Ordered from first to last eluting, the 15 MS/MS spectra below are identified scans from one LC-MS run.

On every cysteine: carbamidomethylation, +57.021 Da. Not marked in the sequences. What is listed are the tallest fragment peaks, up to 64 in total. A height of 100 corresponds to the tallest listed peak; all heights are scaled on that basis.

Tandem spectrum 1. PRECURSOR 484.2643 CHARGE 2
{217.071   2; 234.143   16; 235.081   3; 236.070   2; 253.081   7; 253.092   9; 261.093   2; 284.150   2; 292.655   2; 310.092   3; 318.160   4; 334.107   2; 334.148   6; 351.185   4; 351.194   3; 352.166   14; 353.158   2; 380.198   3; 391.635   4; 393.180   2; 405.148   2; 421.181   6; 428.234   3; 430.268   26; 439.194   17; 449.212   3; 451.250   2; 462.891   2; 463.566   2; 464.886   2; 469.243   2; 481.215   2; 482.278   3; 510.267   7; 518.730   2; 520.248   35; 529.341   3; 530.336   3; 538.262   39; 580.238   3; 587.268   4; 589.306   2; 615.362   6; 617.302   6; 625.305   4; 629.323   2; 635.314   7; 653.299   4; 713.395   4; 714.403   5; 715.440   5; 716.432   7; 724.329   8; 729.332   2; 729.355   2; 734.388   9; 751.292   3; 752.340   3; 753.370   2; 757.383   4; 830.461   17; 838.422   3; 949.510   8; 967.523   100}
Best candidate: HDVSVPVSK - 0.99
Annotated peaks:
234.143: y(2)
430.268: y(4)
529.341: y(5)
715.440: y(7)
830.461: y(8)
253.092: b(2)
352.166: b(3)
439.194: b(4)
538.262: b(5)
635.314: b(6)
318.160: b(6)^2+
734.388: b(7)
235.081: b(2)-H2O
334.148: b(3)-H2O
421.181: b(4)-H2O
520.248: b(5)-H2O
617.302: b(6)-H2O
510.267: a(5)
967.523: parent

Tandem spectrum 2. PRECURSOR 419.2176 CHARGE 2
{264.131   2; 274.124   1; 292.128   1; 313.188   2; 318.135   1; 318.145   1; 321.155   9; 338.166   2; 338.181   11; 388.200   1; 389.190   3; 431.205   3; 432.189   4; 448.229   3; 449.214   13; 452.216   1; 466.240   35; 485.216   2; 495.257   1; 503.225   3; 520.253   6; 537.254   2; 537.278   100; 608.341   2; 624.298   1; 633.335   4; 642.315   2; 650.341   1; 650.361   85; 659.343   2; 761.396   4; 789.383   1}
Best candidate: GELAQYR at M+1 - 0.90
Annotated peaks:
338.181: y(2)
466.240: y(3)
537.278: y(4)
650.361: y(5)
321.155: y(2)-NH3
448.229: y(3)-H2O
449.214: y(3)-NH3
520.253: y(4)-NH3
633.335: y(5)-NH3
761.396: y(6)-H2O
292.128: int QY
313.188: int LAQ

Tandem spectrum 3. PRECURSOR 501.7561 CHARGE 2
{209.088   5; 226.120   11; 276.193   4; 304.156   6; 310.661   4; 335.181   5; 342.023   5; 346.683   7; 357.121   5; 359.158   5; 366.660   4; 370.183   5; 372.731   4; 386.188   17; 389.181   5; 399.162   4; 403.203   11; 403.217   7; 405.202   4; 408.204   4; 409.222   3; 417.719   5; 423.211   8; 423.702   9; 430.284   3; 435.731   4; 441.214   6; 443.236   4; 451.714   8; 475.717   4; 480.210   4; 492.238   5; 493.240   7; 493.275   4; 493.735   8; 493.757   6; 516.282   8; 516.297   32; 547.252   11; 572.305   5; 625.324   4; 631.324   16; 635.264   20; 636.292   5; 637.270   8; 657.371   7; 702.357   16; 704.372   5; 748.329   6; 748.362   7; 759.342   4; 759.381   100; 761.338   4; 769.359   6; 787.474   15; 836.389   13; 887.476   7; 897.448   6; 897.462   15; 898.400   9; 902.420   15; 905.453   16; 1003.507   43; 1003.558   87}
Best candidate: DKGADIPMR - 0.99
Annotated peaks:
403.217: y(3)
516.297: y(4)
631.324: y(5)
702.357: y(6)
759.381: y(7)
887.476: y(8)
386.188: y(3)-NH3
435.731: y(8)-NH3^2+
226.120: b(2)-H2O
493.240: parent-NH3^2+

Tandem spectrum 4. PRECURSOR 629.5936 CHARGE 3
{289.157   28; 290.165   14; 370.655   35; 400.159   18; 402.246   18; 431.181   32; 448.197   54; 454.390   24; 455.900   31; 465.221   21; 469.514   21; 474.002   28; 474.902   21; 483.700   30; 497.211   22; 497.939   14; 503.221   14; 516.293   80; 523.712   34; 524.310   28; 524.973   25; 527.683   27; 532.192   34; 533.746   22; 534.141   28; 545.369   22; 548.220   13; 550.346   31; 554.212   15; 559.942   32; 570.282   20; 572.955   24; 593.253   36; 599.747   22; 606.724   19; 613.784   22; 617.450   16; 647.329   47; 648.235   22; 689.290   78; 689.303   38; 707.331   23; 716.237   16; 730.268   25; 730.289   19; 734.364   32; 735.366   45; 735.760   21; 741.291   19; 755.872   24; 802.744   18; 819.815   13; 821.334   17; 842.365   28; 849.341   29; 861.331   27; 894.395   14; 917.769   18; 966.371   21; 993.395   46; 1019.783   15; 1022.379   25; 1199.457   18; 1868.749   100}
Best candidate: SCREGVCGSCSMNIGGR - 0.99
Annotated peaks:
289.157: y(3)
402.246: y(4)
516.293: y(5)
647.329: y(6)
734.364: y(7)
894.395: y(8)
599.747: y(11)^2+
689.303: b(6)
849.341: b(7)
993.395: b(9)
819.815: b(15)-NH3^2+

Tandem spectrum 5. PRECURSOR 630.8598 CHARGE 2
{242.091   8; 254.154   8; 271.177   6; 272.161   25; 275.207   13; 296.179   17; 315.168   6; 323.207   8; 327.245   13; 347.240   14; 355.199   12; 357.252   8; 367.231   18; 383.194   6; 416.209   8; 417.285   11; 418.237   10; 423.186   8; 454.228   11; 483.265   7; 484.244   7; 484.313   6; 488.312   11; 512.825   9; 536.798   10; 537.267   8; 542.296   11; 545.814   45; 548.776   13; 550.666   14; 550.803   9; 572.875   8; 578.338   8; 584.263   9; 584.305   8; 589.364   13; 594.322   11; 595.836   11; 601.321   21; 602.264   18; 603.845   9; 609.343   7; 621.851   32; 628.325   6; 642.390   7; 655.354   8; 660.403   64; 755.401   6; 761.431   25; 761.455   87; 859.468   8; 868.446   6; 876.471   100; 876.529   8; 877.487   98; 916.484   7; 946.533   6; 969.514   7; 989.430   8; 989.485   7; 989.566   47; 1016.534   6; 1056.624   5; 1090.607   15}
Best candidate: AVTLDTATAAAKK - 0.99
Annotated peaks:
275.207: y(2)
417.285: y(4)
488.312: y(5)
589.364: y(6)
660.403: y(7)
761.455: y(8)
876.471: y(9)
989.566: y(10)
1090.607: y(11)
545.814: y(11)^2+
272.161: b(3)
601.321: b(6)
642.390: y(7)-H2O
859.468: y(9)-NH3
536.798: y(11)-H2O^2+
254.154: b(3)-H2O
367.231: b(4)-H2O
755.401: b(8)-H2O
621.851: parent-H2O^2+
271.177: int AAK
315.168: int ATAA

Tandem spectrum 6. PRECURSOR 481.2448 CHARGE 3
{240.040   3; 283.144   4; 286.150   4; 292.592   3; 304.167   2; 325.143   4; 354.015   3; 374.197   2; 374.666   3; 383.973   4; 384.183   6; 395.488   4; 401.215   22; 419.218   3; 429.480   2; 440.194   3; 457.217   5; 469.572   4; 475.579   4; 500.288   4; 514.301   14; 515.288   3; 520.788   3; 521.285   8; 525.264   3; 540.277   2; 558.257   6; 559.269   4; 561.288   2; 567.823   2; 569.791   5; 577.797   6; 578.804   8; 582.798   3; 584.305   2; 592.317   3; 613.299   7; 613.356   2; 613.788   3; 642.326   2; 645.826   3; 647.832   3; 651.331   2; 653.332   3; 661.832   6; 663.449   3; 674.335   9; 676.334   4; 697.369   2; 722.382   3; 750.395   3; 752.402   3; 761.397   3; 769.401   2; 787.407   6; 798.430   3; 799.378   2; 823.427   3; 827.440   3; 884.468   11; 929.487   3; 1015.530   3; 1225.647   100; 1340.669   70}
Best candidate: TDANRPLCLPER - 0.99
Annotated peaks:
304.167: y(2)
401.215: y(3)
514.301: y(4)
674.335: y(5)
787.407: y(6)
884.468: y(7)
520.788: y(8)^2+
577.797: y(9)^2+
1225.647: y(10)
1340.669: y(11)
558.257: b(5)
569.791: b(10)^2+
286.150: y(2)-H2O
384.183: y(3)-NH3
769.401: y(6)-H2O
661.832: y(11)-H2O^2+
750.395: b(7)-H2O
475.579: parent-NH3^3+
457.217: int DANR

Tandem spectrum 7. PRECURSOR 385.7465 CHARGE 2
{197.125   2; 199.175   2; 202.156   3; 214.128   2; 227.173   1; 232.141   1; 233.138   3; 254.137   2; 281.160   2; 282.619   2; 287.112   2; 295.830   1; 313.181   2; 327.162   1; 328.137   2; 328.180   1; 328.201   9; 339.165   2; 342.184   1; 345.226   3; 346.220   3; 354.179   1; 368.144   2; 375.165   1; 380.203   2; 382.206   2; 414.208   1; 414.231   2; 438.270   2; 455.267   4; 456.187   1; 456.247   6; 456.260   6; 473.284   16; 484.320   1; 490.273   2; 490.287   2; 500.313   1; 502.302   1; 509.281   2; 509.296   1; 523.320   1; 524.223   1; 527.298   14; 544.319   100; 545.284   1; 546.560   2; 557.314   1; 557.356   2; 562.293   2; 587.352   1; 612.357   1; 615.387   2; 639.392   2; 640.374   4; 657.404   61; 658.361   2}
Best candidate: ILAQLGR - 0.99
Annotated peaks:
232.141: y(2)
345.226: y(3)
473.284: y(4)
544.319: y(5)
657.404: y(6)
227.173: b(2)
214.128: y(2)-H2O
328.201: y(3)-NH3
456.260: y(4)-NH3
527.298: y(5)-NH3
640.374: y(6)-NH3

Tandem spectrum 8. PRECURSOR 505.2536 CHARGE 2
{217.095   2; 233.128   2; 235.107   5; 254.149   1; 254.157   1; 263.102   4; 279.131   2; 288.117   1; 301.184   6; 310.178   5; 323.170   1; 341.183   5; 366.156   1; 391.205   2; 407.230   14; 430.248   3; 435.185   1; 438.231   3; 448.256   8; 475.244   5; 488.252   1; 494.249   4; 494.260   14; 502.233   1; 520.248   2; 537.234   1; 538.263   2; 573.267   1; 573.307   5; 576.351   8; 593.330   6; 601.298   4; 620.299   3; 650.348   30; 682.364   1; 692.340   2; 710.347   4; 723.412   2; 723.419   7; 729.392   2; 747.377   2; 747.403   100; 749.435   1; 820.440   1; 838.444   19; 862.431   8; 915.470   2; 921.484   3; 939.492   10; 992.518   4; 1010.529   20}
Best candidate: FDPGVSPYK - 0.99
Annotated peaks:
310.178: y(2)
407.230: y(3)
494.260: y(4)
593.330: y(5)
650.348: y(6)
747.403: y(7)
862.431: y(8)
263.102: b(2)
729.392: y(7)-H2O
235.107: a(2)
254.149: int PGV
341.183: int PGVS
601.298: int PGVSPY
Likely also present: ATDFKFPGK [z=2] - b(3) 288.117, y(3) 301.184, b(4) 435.185, y(4) 448.256, y(5) 576.351, b(6) 710.347, y(6) 723.419, y(7) 838.444, y(8) 939.492

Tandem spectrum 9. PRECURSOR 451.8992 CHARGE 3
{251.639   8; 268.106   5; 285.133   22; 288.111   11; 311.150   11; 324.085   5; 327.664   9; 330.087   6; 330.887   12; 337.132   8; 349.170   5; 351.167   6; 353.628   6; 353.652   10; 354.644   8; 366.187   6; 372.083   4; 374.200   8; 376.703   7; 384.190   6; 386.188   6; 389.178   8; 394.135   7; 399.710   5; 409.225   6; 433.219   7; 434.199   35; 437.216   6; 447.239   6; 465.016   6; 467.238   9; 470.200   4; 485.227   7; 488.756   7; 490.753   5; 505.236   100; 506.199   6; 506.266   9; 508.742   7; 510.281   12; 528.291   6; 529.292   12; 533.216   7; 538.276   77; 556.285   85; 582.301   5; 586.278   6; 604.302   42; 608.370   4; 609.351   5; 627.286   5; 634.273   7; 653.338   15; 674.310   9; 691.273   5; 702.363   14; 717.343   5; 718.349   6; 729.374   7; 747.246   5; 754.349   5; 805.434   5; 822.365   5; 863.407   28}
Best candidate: FHVTAPPVASGDR - 0.99
Annotated peaks:
434.199: y(4)
505.236: y(5)
604.302: y(6)
399.710: y(8)^2+
285.133: b(2)
556.285: b(5)
653.338: b(6)
366.187: b(3)-H2O
467.238: b(4)-H2O
538.276: b(5)-H2O
528.291: a(5)

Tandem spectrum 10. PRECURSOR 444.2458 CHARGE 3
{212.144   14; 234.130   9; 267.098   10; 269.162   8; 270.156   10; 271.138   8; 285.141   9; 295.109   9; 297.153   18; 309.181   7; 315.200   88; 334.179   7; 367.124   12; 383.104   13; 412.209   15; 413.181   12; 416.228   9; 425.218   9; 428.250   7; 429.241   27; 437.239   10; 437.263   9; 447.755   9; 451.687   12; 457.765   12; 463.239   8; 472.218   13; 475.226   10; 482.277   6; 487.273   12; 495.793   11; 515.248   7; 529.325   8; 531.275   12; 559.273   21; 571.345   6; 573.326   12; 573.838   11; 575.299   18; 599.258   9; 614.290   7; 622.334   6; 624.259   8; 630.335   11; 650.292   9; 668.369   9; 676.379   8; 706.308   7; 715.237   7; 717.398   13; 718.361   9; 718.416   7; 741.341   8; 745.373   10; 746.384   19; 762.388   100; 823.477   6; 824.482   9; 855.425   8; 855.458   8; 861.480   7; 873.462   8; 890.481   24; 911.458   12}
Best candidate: ANGVVKWFNPAK - 0.90
Annotated peaks:
315.200: y(3)
429.241: y(4)
762.388: y(6)
890.481: y(7)
573.326: y(10)^2+
873.462: y(7)-NH3
271.138: int NGV

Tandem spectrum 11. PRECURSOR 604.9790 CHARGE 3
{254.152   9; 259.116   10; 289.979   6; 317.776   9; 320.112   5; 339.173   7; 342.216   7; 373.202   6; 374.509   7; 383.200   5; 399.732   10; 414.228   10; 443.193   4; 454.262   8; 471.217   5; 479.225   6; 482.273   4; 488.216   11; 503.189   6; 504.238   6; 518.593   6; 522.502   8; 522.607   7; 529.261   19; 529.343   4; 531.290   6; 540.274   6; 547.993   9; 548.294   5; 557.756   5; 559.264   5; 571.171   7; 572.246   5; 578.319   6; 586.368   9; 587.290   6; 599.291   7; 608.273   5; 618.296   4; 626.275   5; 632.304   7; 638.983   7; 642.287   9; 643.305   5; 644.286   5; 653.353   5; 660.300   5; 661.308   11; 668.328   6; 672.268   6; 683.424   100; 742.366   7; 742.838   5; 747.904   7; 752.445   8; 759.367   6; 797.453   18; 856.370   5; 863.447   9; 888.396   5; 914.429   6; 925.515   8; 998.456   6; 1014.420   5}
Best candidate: AGEMVATVEQNPGLQIR - 0.99
Annotated peaks:
529.343: y(4)
586.368: y(5)
683.424: y(6)
342.216: y(6)^2+
797.453: y(7)
925.515: y(8)
488.216: b(5)
559.264: b(6)
660.300: b(7)
759.367: b(8)
888.396: b(9)
642.287: b(7)-H2O
998.456: b(10)-H2O
632.304: a(7)
471.217: int VEQN

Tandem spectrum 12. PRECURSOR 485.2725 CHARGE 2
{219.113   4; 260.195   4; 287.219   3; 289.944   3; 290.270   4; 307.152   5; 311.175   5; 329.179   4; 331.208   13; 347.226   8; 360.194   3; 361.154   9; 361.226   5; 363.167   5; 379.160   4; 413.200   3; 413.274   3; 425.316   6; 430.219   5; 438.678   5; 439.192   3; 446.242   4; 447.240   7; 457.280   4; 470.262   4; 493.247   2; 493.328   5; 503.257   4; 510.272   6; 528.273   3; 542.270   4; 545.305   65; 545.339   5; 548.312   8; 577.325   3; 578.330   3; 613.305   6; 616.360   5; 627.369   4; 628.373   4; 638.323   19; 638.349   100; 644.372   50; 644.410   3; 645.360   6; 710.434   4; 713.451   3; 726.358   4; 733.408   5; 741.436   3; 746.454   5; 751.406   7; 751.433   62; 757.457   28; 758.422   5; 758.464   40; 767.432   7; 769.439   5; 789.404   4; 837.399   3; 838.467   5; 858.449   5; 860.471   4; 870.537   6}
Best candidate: AFLGAYSLK - 0.90
Annotated peaks:
260.195: y(2)
347.226: y(3)
638.349: y(6)
751.433: y(7)
219.113: b(2)
379.160: int GAYS
Likely also present: VLIVVDGVR [z=2] - y(3) 331.208, y(5) 545.305, y(6) 644.372, y(7) 757.457, y(8) 870.537

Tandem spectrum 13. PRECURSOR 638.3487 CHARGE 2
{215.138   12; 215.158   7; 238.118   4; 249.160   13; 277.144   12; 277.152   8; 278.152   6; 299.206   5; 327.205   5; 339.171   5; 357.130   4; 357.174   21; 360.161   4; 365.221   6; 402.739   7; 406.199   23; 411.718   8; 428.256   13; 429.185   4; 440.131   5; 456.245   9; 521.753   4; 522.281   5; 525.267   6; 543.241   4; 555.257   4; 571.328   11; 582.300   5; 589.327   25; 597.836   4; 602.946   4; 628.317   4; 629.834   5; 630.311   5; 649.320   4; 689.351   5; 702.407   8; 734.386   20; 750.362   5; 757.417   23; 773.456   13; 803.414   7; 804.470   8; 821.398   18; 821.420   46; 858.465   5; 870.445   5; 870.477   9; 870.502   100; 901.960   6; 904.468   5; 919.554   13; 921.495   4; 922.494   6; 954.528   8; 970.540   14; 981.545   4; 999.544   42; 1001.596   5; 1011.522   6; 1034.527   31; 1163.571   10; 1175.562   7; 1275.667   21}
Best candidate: LYEPALETALR - 0.99
Annotated peaks:
589.327: y(5)
702.407: y(6)
773.456: y(7)
870.502: y(8)
999.544: y(9)
277.152: b(2)
406.199: b(3)
571.328: y(5)-H2O
981.545: y(9)-H2O
249.160: a(2)
629.834: parent-NH3^2+
Likely also present: LENVSLEM[+15.9949]LGR [z=2] - b(3) 357.174, b(4) 456.245, y(6) 734.386, y(7) 821.420, y(9) 1034.527, y(10) 1163.571

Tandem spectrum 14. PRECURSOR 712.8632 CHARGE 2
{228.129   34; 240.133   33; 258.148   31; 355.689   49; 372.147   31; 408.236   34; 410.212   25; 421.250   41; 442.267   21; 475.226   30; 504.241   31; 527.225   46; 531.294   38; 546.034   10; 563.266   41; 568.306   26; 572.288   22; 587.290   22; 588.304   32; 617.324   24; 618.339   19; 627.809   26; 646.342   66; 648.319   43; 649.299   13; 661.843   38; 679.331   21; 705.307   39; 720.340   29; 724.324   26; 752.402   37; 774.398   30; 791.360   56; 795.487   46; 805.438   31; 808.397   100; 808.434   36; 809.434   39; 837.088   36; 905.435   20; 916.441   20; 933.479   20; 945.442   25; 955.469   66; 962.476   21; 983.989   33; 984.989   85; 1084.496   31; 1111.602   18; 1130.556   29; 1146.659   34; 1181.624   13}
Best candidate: LGGLEFYGLDGQR - 0.99
Annotated peaks:
475.226: y(4)
588.304: y(5)
808.397: y(7)
955.469: y(8)
1084.496: y(9)
627.809: y(11)^2+
617.324: b(6)
791.360: y(7)-NH3

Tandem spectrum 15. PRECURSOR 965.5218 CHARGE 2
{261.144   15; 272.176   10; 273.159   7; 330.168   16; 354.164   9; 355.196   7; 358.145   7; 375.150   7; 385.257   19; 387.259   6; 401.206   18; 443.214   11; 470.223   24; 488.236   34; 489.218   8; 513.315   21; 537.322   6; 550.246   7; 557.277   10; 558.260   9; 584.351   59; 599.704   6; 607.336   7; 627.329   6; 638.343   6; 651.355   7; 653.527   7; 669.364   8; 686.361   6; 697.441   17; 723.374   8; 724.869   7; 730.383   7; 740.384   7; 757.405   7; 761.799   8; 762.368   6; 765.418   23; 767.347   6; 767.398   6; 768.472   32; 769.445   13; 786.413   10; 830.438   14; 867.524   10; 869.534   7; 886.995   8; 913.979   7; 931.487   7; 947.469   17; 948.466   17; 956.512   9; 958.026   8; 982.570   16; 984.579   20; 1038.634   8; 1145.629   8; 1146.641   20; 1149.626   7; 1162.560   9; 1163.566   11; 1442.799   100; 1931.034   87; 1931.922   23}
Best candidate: SALESPSLYDVAIAQLPR - 0.99
Annotated peaks:
385.257: y(3)
513.315: y(4)
584.351: y(5)
697.441: y(6)
768.472: y(7)
982.570: y(9)
1145.629: y(10)
1442.799: y(13)
765.418: y(14)^2+
401.206: b(4)
488.236: b(5)
948.466: b(9)
1162.560: b(11)
470.223: b(5)-H2O
767.398: b(8)-H2O
956.512: parent-H2O^2+
330.168: int LES
1163.566: b(11) iso1

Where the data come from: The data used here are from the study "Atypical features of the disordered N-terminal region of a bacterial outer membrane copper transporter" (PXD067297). The sample was taken from Caulobacter vibrioides NA1000. Recorded for this sample: strain: NA1000; medium: PYE. enzyme=trypsin. For these measurements the instrument was timsTOF Pro.